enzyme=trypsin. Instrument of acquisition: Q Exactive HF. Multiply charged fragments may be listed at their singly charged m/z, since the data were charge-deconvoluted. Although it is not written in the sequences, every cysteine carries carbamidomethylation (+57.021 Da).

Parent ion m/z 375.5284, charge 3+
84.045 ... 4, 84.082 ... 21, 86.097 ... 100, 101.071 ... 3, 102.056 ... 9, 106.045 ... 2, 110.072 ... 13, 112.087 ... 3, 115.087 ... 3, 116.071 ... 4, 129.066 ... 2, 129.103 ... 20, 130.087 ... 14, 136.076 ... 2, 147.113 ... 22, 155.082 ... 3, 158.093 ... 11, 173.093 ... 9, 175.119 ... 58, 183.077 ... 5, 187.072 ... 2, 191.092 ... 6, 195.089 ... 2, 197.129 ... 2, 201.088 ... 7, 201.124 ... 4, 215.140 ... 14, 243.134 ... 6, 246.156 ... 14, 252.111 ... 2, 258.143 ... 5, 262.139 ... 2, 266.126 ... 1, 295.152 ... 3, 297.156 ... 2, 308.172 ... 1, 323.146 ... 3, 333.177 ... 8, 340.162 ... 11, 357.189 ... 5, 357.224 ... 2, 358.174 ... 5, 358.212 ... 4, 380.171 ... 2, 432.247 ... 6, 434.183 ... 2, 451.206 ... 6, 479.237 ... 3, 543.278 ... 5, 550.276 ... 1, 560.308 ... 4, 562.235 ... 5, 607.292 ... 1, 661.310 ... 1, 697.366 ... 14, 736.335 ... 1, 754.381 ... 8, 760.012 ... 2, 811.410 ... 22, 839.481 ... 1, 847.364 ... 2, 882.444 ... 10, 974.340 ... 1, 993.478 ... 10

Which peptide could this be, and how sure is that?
{"IEAGGHQVGEK": "99%"}

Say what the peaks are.
imm. L/I = 86.097, y1 = 147.113, y8 = 811.410, imm. K-NH3 = 84.082, y1-H2O = 129.103, a2 = 215.140, y6 = 697.366, y1-NH3 = 130.087, imm. H = 110.072, y9 = 882.444, y10-H2O = 993.478, imm. E = 102.056, int(EA-CO) = 173.093, y3 = 333.177, y7 = 754.381, int(EA) = 201.088, b2 = 243.134, y4 = 432.247, y5-NH3 = 543.278, int(EA-H2O) = 183.077, y2-H2O = 258.143, imm. E-H2O = 84.045, y5 = 560.308, imm. Q = 101.071, int(GHQ) = 323.146, int(GGH) = 252.111, int(GGHQ) = 380.171, int(AG) = 129.066, int(GH) = 195.089, int(GE) = 187.072, int(HQ) = 266.126